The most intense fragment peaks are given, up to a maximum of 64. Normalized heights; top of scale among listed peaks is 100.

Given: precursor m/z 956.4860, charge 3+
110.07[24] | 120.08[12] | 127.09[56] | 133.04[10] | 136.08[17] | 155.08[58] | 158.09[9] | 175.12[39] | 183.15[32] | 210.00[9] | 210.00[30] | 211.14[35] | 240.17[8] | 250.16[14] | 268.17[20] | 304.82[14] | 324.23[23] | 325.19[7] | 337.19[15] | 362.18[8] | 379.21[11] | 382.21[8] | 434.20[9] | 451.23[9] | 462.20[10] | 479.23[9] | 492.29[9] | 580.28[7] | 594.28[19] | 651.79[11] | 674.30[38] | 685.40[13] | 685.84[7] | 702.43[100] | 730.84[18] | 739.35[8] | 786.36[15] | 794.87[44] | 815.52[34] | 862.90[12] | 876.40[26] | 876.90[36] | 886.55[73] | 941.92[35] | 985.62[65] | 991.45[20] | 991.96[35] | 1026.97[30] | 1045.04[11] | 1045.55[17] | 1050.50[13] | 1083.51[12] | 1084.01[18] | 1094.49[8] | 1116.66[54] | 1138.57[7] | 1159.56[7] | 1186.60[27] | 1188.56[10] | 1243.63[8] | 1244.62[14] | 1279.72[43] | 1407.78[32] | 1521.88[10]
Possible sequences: {"GPLNNPADRDHC[Carbamidomethyl]IQYMVAIPLLFGR": 0.99}
Mods: carbamidomethylation on C12; Theoretical neutral mass: 2866.4371 Da; Share of listed intensity explained: 86%; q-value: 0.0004; From protein: 2-methylcitrate dehydratase (prpD, Q8X693); Protein's organism: Escherichia coli; Order not fixed by the main ion series: G1-P2, P6-D8, R9-D10, P20-L21, F23-G24
Identified fragments: y6 (702.43), y8 (886.55), y9 (985.62), b2 (155.08), a2 (127.09), y10 (1116.66), b14++ (794.87), y11 (1279.72), y1 (175.12), b12++ (674.30), b15++ iso1 (876.90), b17++ iso1 (991.96), b16++ (941.92), PL internal (211.14), y7 (815.52), y12 (1407.78), PL-CO internal (183.15), b18++ (1026.97), y20++ (1186.60), b15++ (876.40), H immonium (110.07), IPL internal (324.23), b17++ (991.45), b3 (268.17), b11++ (594.28), b19++ iso1 (1084.01), b13++ (730.84), Y immonium (136.08), y17++ iso1 (1045.55), b14-NH3++ (786.36), b3-H2O (250.16), b10 (1050.50), y6-NH3 (685.40), F immonium (120.08), b19++ (1083.51), y17++ (1045.04), y3 (379.21), C(cam) immonium (133.04), y1-NH3 (158.09), b5-NH3 (479.23), y4 (492.29), b4 (382.21), y3-NH3 (362.18), y21++ (1243.63), a3 (240.17), PLN internal (325.19)

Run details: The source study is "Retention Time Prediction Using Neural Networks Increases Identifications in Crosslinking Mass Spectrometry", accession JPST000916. The sample was obtained from Escherichia coli. The sample: strain: K-12 BW25113; material: cell lysate (soluble high molecular weight proteome); treatment: crosslinked with disuccinimidyl suberate; extract: SEC fractions pooled, SCX and hSAX fractionation; fraction: SCX 18, hSAX 10. Protease used: trypsin. For these measurements the instrument was Q Exactive.